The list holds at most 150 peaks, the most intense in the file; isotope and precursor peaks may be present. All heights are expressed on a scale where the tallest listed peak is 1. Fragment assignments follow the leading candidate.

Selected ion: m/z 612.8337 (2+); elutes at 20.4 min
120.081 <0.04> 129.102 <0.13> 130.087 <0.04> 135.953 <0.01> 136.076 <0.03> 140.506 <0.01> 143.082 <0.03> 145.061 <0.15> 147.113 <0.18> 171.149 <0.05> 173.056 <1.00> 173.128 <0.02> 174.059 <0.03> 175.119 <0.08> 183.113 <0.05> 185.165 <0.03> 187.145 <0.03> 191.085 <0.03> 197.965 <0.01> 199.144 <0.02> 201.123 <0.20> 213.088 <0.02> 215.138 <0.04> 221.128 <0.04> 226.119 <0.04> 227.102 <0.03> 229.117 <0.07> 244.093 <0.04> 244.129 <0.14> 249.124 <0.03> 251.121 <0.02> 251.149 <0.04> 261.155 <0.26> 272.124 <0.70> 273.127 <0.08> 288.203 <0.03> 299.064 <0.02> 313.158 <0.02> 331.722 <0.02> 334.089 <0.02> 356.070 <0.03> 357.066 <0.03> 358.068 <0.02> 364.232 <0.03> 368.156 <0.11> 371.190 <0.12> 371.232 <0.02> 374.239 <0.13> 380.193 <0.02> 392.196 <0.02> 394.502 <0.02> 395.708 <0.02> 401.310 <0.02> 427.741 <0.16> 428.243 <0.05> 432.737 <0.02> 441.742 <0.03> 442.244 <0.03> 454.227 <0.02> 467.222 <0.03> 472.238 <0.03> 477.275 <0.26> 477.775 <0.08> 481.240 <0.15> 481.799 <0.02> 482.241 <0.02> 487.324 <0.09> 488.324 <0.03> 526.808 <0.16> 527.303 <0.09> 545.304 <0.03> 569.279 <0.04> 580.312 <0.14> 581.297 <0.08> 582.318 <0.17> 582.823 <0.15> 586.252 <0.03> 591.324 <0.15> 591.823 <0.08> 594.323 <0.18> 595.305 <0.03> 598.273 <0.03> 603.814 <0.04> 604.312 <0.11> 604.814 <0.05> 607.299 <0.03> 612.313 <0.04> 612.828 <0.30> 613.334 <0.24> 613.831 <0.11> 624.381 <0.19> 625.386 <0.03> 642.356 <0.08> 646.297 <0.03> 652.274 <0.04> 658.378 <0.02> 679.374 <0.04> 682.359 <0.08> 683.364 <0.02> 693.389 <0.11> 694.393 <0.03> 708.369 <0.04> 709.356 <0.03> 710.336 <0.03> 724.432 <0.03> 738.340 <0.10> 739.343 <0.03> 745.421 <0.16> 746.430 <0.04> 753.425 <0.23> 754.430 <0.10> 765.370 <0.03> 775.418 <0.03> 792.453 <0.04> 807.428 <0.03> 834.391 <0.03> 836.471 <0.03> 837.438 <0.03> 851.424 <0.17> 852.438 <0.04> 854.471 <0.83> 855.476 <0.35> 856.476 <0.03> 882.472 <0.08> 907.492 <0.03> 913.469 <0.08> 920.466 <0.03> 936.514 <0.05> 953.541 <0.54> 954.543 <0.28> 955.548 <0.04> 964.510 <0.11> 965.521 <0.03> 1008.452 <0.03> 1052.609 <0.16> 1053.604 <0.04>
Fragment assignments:
173.056  b1
854.471  y7
272.124  b2
953.541  y8
855.476  y7 M+1
612.828  precursor²⁺
954.543  y8 M+1
477.275  y8²⁺
261.155  y2
613.334  precursor²⁺ M+1
753.425  y6
201.123  internal VT
624.381  y5
147.113  y1
851.424  b7
1052.609  y9
526.808  y9²⁺
427.741  y7²⁺
145.061  a1
481.240  internal TEHL
244.129  a2
129.102  y1-H2O
374.239  y3
371.190  b3
613.831  precursor²⁺ M+2
964.510  b8
368.156  internal TEH
738.340  b6
754.430  y6 M+1
487.324  y4
273.127  b2 M+1
477.775  y8²⁺ M+1
171.149  internal VV-CO
428.243  y7²⁺ M+1
936.514  y8-NH3
183.113  internal VT-H2O
955.548  y8 M+2
1053.604  y9 M+1
130.087  y1-NH3
251.149  internal HL
837.438  y7-NH3
965.521  b8 M+1
467.222  internal VTEH
739.343  b6 M+1
174.059  b1 M+1
625.386  y5 M+1
488.324  y4 M+1
364.232  internal HLI
856.476  y7 M+2
472.238  b4
380.193  internal EHL
454.227  b4-H2O
482.241  internal TEHL M+1
199.144  internal VV
173.128  internal VT-CO
Top candidate: [Carbamyl]-EVVTEHLINK, 0.99
Molecular formula: C53H89N15O18 | Calculated monoisotopic mass: 1223.6510 Da | Precursor error: +1.5 ppm | Backbone bonds with an ion: 9 of 9 | Protein: Cullin-3 (CUL3, Q13618) | Protein positions: 79-88 | Organism: Homo sapiens

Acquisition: Species: Homo sapiens. Experimental condition: run type: fraction series; strain: HEK293; material: cells; fraction: 08. The enzyme used for digestion was trypsin. Peptides were fragmented with HCD.